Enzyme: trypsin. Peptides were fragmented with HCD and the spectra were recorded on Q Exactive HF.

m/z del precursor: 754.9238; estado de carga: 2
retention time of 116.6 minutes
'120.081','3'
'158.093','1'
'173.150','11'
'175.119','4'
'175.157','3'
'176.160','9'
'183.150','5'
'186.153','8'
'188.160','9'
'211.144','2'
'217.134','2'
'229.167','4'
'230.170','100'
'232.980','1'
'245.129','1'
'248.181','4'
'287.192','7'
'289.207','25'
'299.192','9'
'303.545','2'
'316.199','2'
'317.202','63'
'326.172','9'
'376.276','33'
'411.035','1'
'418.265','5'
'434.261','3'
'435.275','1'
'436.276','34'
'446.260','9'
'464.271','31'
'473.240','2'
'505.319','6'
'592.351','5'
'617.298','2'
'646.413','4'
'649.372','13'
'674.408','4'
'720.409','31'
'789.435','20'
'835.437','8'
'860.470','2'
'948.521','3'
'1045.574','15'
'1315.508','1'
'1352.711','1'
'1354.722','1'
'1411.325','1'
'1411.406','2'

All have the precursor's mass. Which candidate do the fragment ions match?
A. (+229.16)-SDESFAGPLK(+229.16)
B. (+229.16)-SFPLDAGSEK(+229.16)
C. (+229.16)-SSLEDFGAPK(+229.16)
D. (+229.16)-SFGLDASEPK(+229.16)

Answer: B
b and y ions with a match: 2 for A, 13 for B, 2 for C and 4 for D.

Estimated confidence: 99%
Peaks accounted for:
- 230.170: whole tag
- 317.202: b1
- 436.276: a2
- 376.276: y1
- 720.409: y5
- 464.271: b2
- 289.207: a1
- 789.435: b5
- 1045.574: y8
- 649.372: y4
- 326.172: internal PLD
- 446.260: b2-H2O
- 835.437: y6
- 505.319: y2
- 183.150: internal PL-CO
- 592.351: y3
- 674.408: b4
- 646.413: a4
- 120.081: F immonium
- 948.521: y7
- 473.240: internal FPLD
- 860.470: b6
- 211.144: internal PL
- 217.134: internal FP-CO
- 245.129: internal FP